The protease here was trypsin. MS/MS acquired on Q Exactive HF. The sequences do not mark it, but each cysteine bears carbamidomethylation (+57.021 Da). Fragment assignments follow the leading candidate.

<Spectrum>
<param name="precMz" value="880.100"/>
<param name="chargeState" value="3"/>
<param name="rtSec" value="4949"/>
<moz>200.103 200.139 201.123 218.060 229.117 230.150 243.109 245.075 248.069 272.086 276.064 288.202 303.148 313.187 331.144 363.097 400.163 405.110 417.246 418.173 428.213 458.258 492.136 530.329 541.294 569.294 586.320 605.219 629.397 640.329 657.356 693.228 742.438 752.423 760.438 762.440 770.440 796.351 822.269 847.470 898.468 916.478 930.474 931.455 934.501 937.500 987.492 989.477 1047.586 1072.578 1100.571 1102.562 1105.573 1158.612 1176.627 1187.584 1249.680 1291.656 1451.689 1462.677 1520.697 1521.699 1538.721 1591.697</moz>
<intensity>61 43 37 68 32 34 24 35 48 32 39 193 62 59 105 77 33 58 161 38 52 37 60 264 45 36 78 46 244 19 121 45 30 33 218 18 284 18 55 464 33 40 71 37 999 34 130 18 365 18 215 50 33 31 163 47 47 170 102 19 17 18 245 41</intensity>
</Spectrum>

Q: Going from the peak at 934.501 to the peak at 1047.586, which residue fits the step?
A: The peaks are 113.085 apart, matching leucine or isoleucine (L/I) with residue mass 113.084.

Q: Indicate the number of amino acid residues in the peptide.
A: 23 residues long.

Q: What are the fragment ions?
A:
288.202 y2+
417.246 y3+
530.329 y4+
629.397 y5+
760.438 y6+
847.470 y7+
934.501 y8+
1047.586 y9+
1176.627 y10+
1291.656 y11+
1451.689 y12+
1538.721 y13+
230.150 b2+
458.258 b4+
586.320 b5+
657.356 b6+
770.440 b7+
930.474 b8+
987.492 b9+
1100.571 b10+
1462.677 b13+
1591.697 b14+
796.351 b14++
1158.612 y10-H2O+
1520.697 y13-H2O+
1521.699 y13-NH3+
569.294 b5-NH3+
640.329 b6-NH3+
752.423 b7-H2O+
1072.578 a10+
200.103 internal-QA
201.123 internal-IS
218.060 internal-CG
229.117 internal-DL
245.075 internal-DE
248.069 internal-SC
276.064 internal-CD
313.187 internal-LQA
331.144 internal-ICG
363.097 internal-SCD
405.110 internal-CDE
418.173 internal-CGIS
428.213 internal-DLQA
492.136 internal-SCDE

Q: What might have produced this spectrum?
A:
1) TKDLQAICGISCDELSSMVLELR: 0.98

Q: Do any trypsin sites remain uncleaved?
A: 1 missed: after K2.

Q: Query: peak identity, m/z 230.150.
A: The peak at m/z 230.150 belongs to b2+, i.e. the first 2 residues (TK), charge 1+.

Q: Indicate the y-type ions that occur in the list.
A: y2, y3, y4, y5, y6, y7, y8, y9, y10, y11, y12 and y13.

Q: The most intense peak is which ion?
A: The peak at m/z 934.501 is the ion y8+, which here means the last 8 residues (SSMVLELR), charge 1+.